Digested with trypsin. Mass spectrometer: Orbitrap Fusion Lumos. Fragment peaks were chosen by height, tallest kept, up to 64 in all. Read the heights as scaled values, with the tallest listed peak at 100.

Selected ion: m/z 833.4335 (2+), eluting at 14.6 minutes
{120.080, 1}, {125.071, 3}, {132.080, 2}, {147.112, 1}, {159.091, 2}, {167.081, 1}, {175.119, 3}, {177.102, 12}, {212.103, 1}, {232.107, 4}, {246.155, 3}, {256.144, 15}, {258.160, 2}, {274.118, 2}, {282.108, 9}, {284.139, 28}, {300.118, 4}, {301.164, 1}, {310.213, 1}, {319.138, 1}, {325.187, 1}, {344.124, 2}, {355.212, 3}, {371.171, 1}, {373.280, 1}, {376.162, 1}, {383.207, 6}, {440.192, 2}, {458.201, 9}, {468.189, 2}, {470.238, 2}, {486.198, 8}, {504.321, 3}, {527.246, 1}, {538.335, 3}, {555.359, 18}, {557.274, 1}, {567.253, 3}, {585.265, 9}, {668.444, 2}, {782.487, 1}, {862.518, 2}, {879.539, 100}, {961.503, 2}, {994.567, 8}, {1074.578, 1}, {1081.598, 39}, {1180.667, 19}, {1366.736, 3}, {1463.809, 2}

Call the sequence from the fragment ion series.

The 2+ precursor ion, m/z 833.4335, has neutral mass 1664.852 Da.

y series, reading in from the C-terminus, initial value water plus a proton (19.018):
y1 175.119: +156.101 = R
y2 246.155: +71.036 = A
y? 555.359: +309.204 = an unassigned stretch
y? 668.444: +113.085 = L/I
y? 782.487: +114.043 = N
y? 879.539: +97.052 = P
y? 994.567: +115.028 = D
y? 1081.598: +87.031 = S
y? 1180.667: +99.069 = V
y? 1366.736: +186.069 = W
How far from the last y ion to MH+? 299.12 = an unassigned stretch

b ions read from the N-terminal end; the starting point is a proton (1.007):
b? 300.118: +299.111 = an unassigned stretch
b? 486.198: +186.080 = W
b? 585.265: +99.067 = V

From these steps alone: <gap 299.111>WVSDPNL<gap 309.204>AR. L = Leu or Ile.

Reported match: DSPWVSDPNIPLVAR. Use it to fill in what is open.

The gap of 299.111 is DSP, calculated 299.112.
The gap of 309.204 is PLV, calculated 309.205.
Whole peptide: calculated 1664.852 Da, measured 1664.852.

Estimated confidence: 0.99
Peak labels:
- W immonium, 159.09
- y1, 175.12
- internal-PN, 212.10
- y2, 246.16
- internal-PW-CO, 256.14
- b3-H2O, 282.11
- internal-PW, 284.14
- b3, 300.12
- internal-PLV, 310.21
- internal-PNI, 325.19
- internal-SPW, 371.17
- internal-PWV, 383.21
- a4, 458.20
- b4-H2O, 468.19
- internal-SPWV, 470.24
- b4, 486.20
- y5-NH3, 538.34
- y5, 555.36
- a5, 557.27
- b5-H2O, 567.25
- b5, 585.27
- y6, 668.44
- y7, 782.49
- y8-NH3, 862.52
- y8, 879.54
- y9, 994.57
- y10, 1081.60
- y11, 1180.67
- y12, 1366.74
- y13, 1463.81